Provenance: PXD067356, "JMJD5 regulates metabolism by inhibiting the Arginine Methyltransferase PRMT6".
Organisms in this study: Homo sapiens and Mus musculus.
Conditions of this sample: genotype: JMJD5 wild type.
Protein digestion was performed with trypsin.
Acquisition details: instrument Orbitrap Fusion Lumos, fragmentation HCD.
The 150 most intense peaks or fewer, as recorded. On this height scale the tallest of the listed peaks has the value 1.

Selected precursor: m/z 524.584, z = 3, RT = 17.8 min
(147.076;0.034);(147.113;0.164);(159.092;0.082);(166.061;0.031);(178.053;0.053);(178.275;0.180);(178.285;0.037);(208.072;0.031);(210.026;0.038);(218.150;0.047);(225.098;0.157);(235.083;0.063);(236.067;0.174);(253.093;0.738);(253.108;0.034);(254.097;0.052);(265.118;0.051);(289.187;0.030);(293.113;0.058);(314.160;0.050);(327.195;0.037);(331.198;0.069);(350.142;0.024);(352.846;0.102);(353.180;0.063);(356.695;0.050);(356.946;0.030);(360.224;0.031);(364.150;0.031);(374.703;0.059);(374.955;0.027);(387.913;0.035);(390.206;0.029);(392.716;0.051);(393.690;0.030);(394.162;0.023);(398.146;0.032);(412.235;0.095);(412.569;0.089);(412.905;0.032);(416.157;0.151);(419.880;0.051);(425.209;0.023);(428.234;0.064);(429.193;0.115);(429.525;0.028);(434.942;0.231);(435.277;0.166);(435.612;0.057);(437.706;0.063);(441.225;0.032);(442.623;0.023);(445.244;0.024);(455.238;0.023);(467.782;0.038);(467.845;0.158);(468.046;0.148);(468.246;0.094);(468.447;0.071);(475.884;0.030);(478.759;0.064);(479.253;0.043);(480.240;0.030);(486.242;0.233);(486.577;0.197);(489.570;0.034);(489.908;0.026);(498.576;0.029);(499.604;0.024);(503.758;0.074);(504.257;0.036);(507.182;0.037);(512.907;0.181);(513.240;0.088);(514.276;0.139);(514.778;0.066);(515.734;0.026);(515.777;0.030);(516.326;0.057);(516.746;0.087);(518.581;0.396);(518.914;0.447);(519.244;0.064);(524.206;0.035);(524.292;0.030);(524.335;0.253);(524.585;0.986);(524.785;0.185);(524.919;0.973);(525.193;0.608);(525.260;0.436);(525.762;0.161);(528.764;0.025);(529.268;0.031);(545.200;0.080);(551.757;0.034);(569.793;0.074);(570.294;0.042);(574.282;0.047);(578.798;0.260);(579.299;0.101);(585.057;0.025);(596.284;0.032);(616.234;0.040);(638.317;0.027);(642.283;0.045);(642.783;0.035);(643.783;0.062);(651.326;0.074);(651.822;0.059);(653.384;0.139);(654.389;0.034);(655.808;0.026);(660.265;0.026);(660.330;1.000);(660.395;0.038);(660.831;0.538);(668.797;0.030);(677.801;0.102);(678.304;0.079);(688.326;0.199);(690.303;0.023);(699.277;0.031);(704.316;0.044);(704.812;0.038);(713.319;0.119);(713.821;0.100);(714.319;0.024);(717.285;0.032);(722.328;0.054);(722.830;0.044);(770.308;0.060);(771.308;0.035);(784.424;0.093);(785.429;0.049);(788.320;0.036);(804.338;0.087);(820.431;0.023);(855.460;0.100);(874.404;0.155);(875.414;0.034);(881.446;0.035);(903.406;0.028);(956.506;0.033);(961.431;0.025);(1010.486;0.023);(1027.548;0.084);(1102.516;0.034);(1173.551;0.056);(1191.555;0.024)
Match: DHYEATAMHRAAAK (99%)
Mods: none | Molecular formula: C66H102N22O21S | Calculated mass: 1570.7311 Da | Bond coverage: 13 of 13 | Protein match: 26S proteasome non-ATPase regulatory subunit 10 (PSMD10, O75832) | Precursor neutral mass: 1570.730 Da | Stretches of unproven order: none
Marked peaks: 660.330 y12²⁺ | 524.585 parent³⁺ | 524.919 parent³⁺ M+1 | 253.093 b2 | 660.831 y12²⁺ M+1 | 518.914 parent-NH3³⁺ | 518.581 parent-H2O³⁺ | 578.798 y11²⁺ | 486.242 y13³⁺ | 486.577 y13³⁺ M+1 | 147.113 y1 | 225.098 a2 | 416.157 b3 | 653.384 y6 | 514.276 y10²⁺ | 713.319 b13²⁺ | 677.801 b12²⁺ | 579.299 y11²⁺ M+1 | 713.821 b13²⁺ M+1 | 855.460 y8 | 784.424 y7 | 1027.548 y10 | 545.200 b4 | 678.304 b12²⁺ M+1 | 569.793 y11-H2O²⁺ | 651.326 y12-H2O²⁺ | 514.778 y10²⁺ M+1 | 428.234 y8²⁺ | 478.759 y9²⁺ | 519.244 parent-NH3³⁺ M+1 | 235.083 b2-H2O | 770.308 b7-H2O | 651.822 y12-H2O²⁺ M+1 | 293.113 YE internal | 516.326 y5 | 254.097 b2 M+1 | 265.118 YE-CO internal | 392.716 y7²⁺ | 785.429 y7 M+1 | 218.150 y2 | 642.283 b11²⁺ | 704.316 b13-H2O²⁺ | 570.294 y11-H2O²⁺ M+1 | 616.234 b5 | 704.812 b13-H2O²⁺ M+1 | 327.195 y6²⁺ | 788.320 b7 | 771.308 b7-H2O M+1 | 642.783 b11²⁺ M+1 | 654.389 y6 M+1 | 956.506 y9 | 717.285 b6 | 398.146 b3-H2O | 699.277 b6-H2O | 364.150 YEA internal | 360.224 y4 | 668.797 b12-H2O²⁺ | 289.187 y3 | 350.142 b6-H2O²⁺ | 714.319 b13²⁺ M+2 | 425.209 MHR internal